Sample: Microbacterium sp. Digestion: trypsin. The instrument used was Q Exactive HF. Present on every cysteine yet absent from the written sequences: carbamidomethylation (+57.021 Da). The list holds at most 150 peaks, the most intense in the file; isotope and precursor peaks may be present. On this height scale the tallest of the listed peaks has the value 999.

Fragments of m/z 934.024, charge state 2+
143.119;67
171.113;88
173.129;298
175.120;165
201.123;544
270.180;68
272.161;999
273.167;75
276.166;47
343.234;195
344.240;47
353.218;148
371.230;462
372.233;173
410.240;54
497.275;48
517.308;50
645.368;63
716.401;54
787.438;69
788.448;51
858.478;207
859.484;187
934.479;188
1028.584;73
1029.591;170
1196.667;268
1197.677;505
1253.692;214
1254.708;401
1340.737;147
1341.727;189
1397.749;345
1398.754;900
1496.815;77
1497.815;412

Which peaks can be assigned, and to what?
175.120	y1 +R
276.166	y2 +T
517.308	y4 +QL
645.368	y5 +Q
716.401	y6 +A
787.438	y7 +A
858.478	y8 +A
1028.584	y10 +GL
1196.667	y12 +PA
1253.692	y13 +G
1340.737	y14 +S
1397.749	y15 +G
1496.815	y16 +V
201.123	b2 +TV
272.161	b3 +A
371.230	b4 +V
353.218	b4-H2O
173.129	a2
343.234	a4
143.119	VA-CO internal
171.113	VA internal
270.180	VAV internal
410.240	PAGLA internal
273.167	b3+i
344.240	a4+i
372.233	b4+i
788.448	y7+i
859.484	y8+i

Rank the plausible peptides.
1. TVAVVGSGPAGLAAAQQLTR, probability 99%

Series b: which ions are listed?
b2, b3 and b4.

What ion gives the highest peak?
That peak, m/z 272.161, is b3: the first 3 residues (TVA), charge 1+.